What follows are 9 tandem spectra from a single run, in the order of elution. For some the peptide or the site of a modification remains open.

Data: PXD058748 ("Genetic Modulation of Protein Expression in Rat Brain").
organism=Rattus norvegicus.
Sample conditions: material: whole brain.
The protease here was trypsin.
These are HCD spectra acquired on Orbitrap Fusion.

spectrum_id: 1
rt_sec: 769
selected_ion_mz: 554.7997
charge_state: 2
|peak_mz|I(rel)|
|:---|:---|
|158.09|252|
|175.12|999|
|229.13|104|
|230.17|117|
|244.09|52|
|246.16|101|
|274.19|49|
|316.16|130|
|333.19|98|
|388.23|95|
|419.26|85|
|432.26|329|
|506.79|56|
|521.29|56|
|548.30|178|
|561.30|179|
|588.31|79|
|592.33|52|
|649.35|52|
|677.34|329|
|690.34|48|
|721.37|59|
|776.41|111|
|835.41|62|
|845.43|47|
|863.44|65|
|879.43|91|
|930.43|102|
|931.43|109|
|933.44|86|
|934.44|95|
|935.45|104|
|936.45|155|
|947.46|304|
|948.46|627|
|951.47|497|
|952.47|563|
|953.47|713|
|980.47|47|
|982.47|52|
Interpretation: (+304.21)-NEEVSAR
Conf.: high
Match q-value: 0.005 | Precursor neutral mass: 1107.585 Da
Interpreted peaks: y1-NH3 = 158.09, y1 = 175.12, y2-NH3 = 229.13, y2 = 246.16, y3-NH3 = 316.16, y3 = 333.19, b1 = 419.26, y4 = 432.26, b2 = 548.30, y5 = 561.30, a3 = 649.35, b3 = 677.34, y6 = 690.34, b4 = 776.41, b5-H2O = 845.43, b5 = 863.44

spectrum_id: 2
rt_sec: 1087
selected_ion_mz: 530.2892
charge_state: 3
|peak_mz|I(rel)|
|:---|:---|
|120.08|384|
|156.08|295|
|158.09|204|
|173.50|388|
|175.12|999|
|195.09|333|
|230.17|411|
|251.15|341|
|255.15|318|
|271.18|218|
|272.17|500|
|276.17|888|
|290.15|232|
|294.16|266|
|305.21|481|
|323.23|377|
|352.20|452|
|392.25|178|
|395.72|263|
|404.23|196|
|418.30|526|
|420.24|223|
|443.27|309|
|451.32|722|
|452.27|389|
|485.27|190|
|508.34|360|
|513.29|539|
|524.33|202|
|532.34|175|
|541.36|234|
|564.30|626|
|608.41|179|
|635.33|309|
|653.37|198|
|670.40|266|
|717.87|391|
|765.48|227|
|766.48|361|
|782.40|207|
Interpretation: (+304.21)-SGDAFHEIRPR
Conf.: very high
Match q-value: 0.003 | Precursor neutral mass: 1587.846 Da
Interpreted peaks: imm F = 120.08, y1-NH3 = 158.09, y1 = 175.12, y2-NH3 = 255.15, y4^2 = 271.18, y2 = 272.17, whole tag = 305.21, b1 = 392.25, y6-NH3^2 = 395.72, y6^2 = 404.23, y8^2 = 513.29, y4-NH3 = 524.33, y4 = 541.36, b3 = 564.30, b4 = 635.33, y5-NH3 = 653.37, y5 = 670.40, b5 = 782.40

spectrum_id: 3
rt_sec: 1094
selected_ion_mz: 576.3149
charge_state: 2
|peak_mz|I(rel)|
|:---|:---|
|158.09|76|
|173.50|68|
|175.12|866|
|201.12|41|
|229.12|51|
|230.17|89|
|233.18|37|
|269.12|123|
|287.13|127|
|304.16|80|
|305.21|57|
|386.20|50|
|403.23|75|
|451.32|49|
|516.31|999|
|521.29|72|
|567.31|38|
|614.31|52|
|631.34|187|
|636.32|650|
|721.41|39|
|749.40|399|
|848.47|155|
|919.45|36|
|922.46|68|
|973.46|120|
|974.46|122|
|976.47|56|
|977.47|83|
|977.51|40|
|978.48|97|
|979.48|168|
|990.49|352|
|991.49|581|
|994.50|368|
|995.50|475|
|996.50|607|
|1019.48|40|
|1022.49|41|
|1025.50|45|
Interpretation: (+304.21)-SEDLVER
Conf.: moderate
Precursor neutral mass: 1150.615 Da
Interpreted peaks: y1-NH3 = 158.09, y1 = 175.12, DL-CO internal = 201.12, DL internal = 229.12, y2-NH3 = 287.13, y2 = 304.16, whole tag = 305.21, y3-NH3 = 386.20, y3 = 403.23, y4 = 516.31, b2 = 521.29, p-H2O^2 = 567.31, y5-NH3 = 614.31, y5 = 631.34, b3 = 636.32, a4 = 721.41, b4 = 749.40, b5 = 848.47, b6 = 977.51

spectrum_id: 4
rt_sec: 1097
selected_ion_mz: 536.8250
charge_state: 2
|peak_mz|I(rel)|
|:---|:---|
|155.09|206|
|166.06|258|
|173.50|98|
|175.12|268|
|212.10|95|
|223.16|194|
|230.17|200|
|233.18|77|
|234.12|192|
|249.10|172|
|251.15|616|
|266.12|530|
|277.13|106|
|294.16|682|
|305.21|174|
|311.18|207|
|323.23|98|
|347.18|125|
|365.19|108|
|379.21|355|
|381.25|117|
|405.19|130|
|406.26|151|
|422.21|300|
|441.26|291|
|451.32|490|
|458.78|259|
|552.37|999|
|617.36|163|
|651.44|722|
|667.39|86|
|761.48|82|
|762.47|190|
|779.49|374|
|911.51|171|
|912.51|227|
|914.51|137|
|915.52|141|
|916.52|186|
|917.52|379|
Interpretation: unknown
Precursor neutral mass: 1071.635 Da

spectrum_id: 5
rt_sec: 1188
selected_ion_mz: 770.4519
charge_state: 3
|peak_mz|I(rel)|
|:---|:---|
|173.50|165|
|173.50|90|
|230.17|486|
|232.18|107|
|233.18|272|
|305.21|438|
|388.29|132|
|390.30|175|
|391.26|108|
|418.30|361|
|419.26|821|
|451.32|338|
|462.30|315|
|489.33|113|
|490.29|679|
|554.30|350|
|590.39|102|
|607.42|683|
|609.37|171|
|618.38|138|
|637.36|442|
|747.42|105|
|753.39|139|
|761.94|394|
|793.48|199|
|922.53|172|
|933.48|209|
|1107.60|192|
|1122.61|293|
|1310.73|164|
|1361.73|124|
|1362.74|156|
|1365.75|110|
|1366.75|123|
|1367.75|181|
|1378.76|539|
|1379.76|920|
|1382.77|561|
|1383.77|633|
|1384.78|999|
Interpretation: (+304.21)-EAK(+304.21)HIAEEADRK(+304.21)
Conf.: high
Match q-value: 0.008 | Precursor neutral mass: 2308.334 Da
Interpreted peaks: whole tag = 305.21, y1 = 451.32, y2-NH3 = 590.39, y2 = 607.42, y4 = 793.48, y5 = 922.53, y7 = 1122.61

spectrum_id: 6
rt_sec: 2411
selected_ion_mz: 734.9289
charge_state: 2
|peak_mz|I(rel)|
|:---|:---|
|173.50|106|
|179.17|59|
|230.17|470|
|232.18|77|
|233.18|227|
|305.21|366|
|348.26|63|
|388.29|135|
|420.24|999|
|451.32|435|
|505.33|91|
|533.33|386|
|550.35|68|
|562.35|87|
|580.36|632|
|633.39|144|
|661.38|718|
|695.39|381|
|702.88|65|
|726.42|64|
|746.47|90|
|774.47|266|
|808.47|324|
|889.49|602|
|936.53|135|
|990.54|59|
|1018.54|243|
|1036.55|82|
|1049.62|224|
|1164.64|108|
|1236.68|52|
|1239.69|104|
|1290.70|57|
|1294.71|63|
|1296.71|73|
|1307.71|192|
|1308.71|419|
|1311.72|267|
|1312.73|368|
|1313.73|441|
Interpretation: (+304.21)-DLQLDEK(+304.21)
Conf.: high
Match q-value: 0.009 | Precursor neutral mass: 1467.843 Da
Interpreted peaks: whole tag = 305.21, b1 = 420.24, y1 = 451.32, a2 = 505.33, b2 = 533.33, y2-H2O = 562.35, y2 = 580.36, a3 = 633.39, b3 = 661.38, y3 = 695.39, p-NH3^2 = 726.42, a4 = 746.47, b4 = 774.47, y4 = 808.47, b5 = 889.49, y5 = 936.53, a6 = 990.54, b6 = 1018.54, y6 = 1049.62

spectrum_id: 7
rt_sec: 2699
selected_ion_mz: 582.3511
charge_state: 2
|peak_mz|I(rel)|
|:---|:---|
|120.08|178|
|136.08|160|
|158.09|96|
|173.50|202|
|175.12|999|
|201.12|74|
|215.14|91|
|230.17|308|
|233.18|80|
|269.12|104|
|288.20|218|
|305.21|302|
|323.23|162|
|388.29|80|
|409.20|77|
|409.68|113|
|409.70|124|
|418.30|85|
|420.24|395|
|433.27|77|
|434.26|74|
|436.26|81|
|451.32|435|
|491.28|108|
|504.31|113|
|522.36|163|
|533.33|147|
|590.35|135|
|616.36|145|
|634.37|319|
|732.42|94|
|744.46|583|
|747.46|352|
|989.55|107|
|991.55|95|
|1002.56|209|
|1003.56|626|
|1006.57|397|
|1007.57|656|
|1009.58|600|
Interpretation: (+304.21)-EVTLELR
Conf.: moderate
Precursor neutral mass: 1162.688 Da
Interpreted peaks: y1-NH3 = 158.09, y1 = 175.12, y2 = 288.20, whole tag = 305.21, b1 = 434.26, b2 = 533.33, b3-H2O = 616.36, b3 = 634.37, b4 = 747.46

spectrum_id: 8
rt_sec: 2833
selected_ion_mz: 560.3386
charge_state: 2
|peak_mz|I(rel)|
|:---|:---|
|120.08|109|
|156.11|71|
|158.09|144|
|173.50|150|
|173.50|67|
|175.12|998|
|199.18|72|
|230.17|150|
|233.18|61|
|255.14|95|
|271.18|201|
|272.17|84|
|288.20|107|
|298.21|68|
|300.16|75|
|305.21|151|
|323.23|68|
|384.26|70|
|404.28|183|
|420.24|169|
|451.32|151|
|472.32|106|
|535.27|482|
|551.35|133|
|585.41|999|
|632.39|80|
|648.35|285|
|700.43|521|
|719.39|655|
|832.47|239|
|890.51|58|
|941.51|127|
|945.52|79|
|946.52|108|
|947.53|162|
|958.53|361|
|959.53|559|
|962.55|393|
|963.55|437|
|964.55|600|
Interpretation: (+304.21)-DDIALLR
Conf.: moderate
Also possible: (+304.21)-DDIALIR - very low
Precursor neutral mass: 1118.663 Da
Interpreted peaks, taking the likeliest candidate: y1-NH3 = 158.09, y1 = 175.12, y2-NH3 = 271.18, y2 = 288.20, IAL internal = 298.21, DIA internal = 300.16, whole tag = 305.21, y3-NH3 = 384.26, b1 = 420.24, y4 = 472.32, b2 = 535.27, y5 = 585.41, b3 = 648.35, y6 = 700.43, b4 = 719.39, b5 = 832.47

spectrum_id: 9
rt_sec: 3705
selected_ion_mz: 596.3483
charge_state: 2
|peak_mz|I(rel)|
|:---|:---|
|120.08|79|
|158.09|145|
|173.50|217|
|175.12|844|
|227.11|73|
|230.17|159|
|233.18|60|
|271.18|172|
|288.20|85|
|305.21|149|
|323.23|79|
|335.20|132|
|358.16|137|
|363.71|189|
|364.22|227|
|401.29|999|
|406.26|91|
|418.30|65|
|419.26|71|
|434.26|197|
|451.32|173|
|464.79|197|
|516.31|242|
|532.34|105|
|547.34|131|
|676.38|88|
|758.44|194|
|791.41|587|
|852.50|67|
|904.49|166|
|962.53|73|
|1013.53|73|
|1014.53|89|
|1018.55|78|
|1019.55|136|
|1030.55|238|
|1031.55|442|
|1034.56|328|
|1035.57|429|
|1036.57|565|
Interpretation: (+304.21)-EIEDLLR
Conf.: low
Also possible: (+304.21)-ELEDLLR - low
Precursor neutral mass: 1190.682 Da
Interpreted peaks, taking the likeliest candidate: y1-NH3 = 158.09, y1 = 175.12, y2-NH3 = 271.18, y2 = 288.20, whole tag = 305.21, IED internal = 358.16, y3 = 401.29, a1 = 406.26, b1 = 434.26, y4 = 516.31, b2 = 547.34, b3 = 676.38, y6 = 758.44, b4 = 791.41, b5 = 904.49